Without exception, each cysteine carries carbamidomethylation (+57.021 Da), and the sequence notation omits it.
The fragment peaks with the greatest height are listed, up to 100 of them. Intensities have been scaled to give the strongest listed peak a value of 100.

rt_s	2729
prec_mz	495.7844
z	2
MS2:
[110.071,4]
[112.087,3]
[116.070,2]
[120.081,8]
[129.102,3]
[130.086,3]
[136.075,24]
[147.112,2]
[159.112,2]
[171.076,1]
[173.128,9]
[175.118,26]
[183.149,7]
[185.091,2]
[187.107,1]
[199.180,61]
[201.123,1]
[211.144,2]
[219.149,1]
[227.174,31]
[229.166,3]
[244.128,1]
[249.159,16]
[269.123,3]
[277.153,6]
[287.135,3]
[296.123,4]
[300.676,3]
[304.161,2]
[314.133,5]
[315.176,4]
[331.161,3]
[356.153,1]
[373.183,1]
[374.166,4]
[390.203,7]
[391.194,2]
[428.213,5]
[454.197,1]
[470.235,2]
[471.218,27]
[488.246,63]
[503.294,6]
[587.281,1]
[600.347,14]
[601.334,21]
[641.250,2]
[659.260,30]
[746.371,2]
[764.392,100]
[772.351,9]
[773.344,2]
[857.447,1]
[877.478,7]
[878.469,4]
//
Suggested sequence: IIYIPSER - 99%
PTMs: none | Molecular formula: C46H75N11O13 | Intensity explained: 75% | Cleavages seen: 7 of 7 | Protein match: AAA domain-containing protein (HMPREF9195_00268, A0AA87NSC0) | Residues: 128-135
Marked peaks:
| m/z | ion |
|---|---|
| 112.087 | imm R-17 |
| 136.075 | imm Y |
| 175.118 | y1 |
| 183.149 | int IP-28 |
| 185.091 | int PS |
| 199.180 | a2 |
| 211.144 | int IP |
| 227.174 | b2 |
| 249.159 | int IY-28 |
| 277.153 | int IY |
| 287.135 | y2-17 |
| 296.123 | int PSE-18 |
| 304.161 | y2 |
| 314.133 | int PSE |
| 373.183 | y3-18 |
| 374.166 | y3-17 |
| 391.194 | y3 |
| 470.235 | y4-18 |
| 471.218 | y4-17 |
| 488.246 | y4 |
| 601.334 | y5 |
| 764.392 | y6 |
| 877.478 | y7 |
Another precursor seems to contribute: EEREDLIPLSGAR (3+, m/z 495.59): y5 503.294, y6 600.347, b5 659.260, b6 772.351

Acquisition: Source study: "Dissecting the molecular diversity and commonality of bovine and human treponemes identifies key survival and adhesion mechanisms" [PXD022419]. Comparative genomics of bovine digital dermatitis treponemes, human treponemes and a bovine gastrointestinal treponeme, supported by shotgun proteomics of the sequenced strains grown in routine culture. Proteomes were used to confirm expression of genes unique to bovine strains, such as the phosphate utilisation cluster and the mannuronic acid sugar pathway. Recorded for this sample: material: cell pellet. The digesting enzyme was trypsin. These spectra were measured on Q Exactive.